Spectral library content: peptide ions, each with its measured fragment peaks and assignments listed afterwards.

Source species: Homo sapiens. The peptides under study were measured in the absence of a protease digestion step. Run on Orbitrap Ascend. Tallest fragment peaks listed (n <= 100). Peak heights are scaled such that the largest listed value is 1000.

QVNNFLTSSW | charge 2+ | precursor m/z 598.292
> 120.081=191 imm. F
> 129.102=48
> 135.036=18
> 136.076=72
> 144.081=18
> 146.060=63
> 159.092=177 imm. W
> 165.055=29
> 166.086=65
> 171.076=18
> 182.081=55
> 183.113=54
> 184.073=28
> 185.056=32
> 187.087=17 y1-H2O
> 188.071=1000
> 197.130=22
> 200.139=40 a2
> 201.124=17
> 205.097=435 y1
> 215.139=57
> 217.098=16
> 229.093=52
> 243.134=21
> 245.078=19
> 245.092=35
> 246.124=38
> 253.118=84
> 258.108=26
> 259.122=37
> 263.140=19
> 265.164=40
> 274.119=52 y2-H2O
> 292.129=400 y2
> 325.151=26 b3-NH3
> 342.178=15 b3
> 343.140=46
> 371.194=20
> 375.203=32 internal NFL
> 376.161=77 internal NNF
> 379.161=37 y3
> 400.209=30
> 409.213=17
> 411.199=35
> 413.289=18
> 422.167=24
> 430.295=23
> 431.300=136
> 438.209=35 b4-H2O
> 439.196=35 b4-NH3
> 444.226=24
> 456.220=34 b4
> 458.204=20
> 458.240=19
> 473.189=30
> 475.231=19 internal VNNF
> 480.209=28 y4
> 482.261=27
> 489.247=32 internal NNFL
> 541.241=21
> 557.273=28
> 569.233=29
> 580.349=37
> 585.279=39 b5-H2O
> 586.262=209 b5-NH3
> 590.294=22
> 593.293=27 y5
> 603.288=127 b5
> 654.326=21
> 659.265=31
> 682.318=38
> 698.363=37 b6-H2O
> 699.348=70 b6-NH3
> 700.337=17
> 714.326=28
> 716.375=55 b6
> 722.426=26
> 737.356=19
> 765.362=19
> 769.357=23
> 777.398=34
> 781.403=25
> 783.369=37
> 796.414=18
> 799.410=30 b7-H2O
> 800.402=37 b7-NH3
> 817.421=31 b7
> 868.432=29
> 869.422=31
> 879.454=23
> 883.444=23
> 886.445=32 b8-H2O
> 887.435=19
> 900.445=88
> 955.462=34
> 973.489=22
> 974.463=27 b9-NH3
> 1094.537=41
> 1115.529=66
> 1173.841=27
P(correct): 99%

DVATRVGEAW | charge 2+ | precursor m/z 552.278
> 119.049=25
> 120.081=203
> 127.086=11
> 129.102=18
> 136.076=459
> 142.086=13
> 143.073=13
> 159.092=37 imm. W
> 165.055=15
> 166.086=11
> 176.107=36
> 182.081=25
> 187.108=268 a2
> 188.071=172
> 191.118=32
> 201.124=11
> 205.097=75 y1
> 207.113=505
> 215.103=32 b2
> 217.097=20
> 221.129=29
> 230.150=10
> 233.107=16
> 235.108=227
> 249.124=12
> 263.103=25
> 276.134=57 y2
> 293.114=13
> 322.188=25
> 331.170=14
> 337.155=25
> 357.179=12 internal VGEA
> 382.176=14
> 417.699=16
> 426.704=24
> 435.709=56
> 443.239=15
> 445.723=24
> 450.247=47
> 458.255=12
> 461.249=20
> 470.219=14
> 497.202=33
> 543.289=23 b5
> 543.752=20
> 573.157=14
> 576.274=15
> 590.305=27
> 608.315=472
> 614.325=14
> 642.358=12 b6
> 685.365=30
> 705.331=46
> 717.368=26 y6
> 723.343=551
> 741.385=25
> 794.382=14
> 800.422=23 a8
> 810.409=16 b8-H2O
> 818.414=107 y7
> 828.423=146 b8
> 852.401=50
> 853.381=27
> 854.465=22
> 856.373=15
> 870.411=1000
> 871.457=42
> 872.446=21
> 881.443=24 b9-H2O
> 889.454=474 y8
> 899.459=166 b9
> 923.438=20
> 941.448=348
P(correct): 99%